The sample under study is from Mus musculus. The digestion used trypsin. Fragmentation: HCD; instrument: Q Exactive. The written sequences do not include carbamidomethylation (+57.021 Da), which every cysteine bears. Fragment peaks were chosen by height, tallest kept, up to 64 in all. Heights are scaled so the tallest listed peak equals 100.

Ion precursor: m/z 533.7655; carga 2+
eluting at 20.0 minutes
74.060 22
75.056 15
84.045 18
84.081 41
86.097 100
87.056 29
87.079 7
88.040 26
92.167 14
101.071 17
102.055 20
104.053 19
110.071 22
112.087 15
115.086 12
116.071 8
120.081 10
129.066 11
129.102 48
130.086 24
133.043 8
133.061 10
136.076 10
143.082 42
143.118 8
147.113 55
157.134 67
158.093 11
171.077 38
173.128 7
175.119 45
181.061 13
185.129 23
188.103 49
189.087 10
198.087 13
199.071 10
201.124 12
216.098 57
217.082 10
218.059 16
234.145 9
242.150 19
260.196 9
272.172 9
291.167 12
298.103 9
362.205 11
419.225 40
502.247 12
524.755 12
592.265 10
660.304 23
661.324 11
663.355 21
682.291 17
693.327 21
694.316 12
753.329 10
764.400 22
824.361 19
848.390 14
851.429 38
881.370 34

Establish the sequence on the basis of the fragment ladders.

Precursor (2+) at m/z 533.7655: neutral mass 1065.516 Da.

The y series is read from the C-terminus and starts from water plus a proton (19.018):
y1 147.113: +128.095 = K
y2 234.145: +87.032 = S
y3 291.167: +57.022 = G
y4 362.205: +71.038 = A
y5 419.225: +57.020 = G
y7 663.355: +244.130 = a gap, perhaps F + P, or L/I + M
y8 764.400: +101.045 = T
y9 851.429: +87.029 = S
Subtract the last y ion from the whole peptide (MH+): 215.09 = a gap, perhaps N + T, or Q + S

Reading, N- to C-terminus: [215.09]ST[244.130]GAGSK (unresolved stretches are given as masses).

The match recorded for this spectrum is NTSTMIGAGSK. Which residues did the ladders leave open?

215.09 = NT (calculated 215.091)
244.130 = MI (calculated 244.125)
Calculated mass 1065.512 Da; observed 1065.516 Da.

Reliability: 99%
Fragment ions: imm T (74.060) | imm K-NH3 (84.081) | imm L/I (86.097) | a_1 (87.056) | imm M (104.053) | y_1-H2O (129.102) | y_1-NH3 (130.086) | y_1 (147.113) | a_2 (188.103) | b_2-H2O (198.087) | b_2-NH3 (199.071) | b_2 (216.098) | y_2 (234.145) | internal IGA (242.150) | y_3 (291.167) | y_4 (362.205) | y_5 (419.225) | parent-H2O++ (524.755) | y_7 (663.355) | y_8 (764.400) | y_9 (851.429)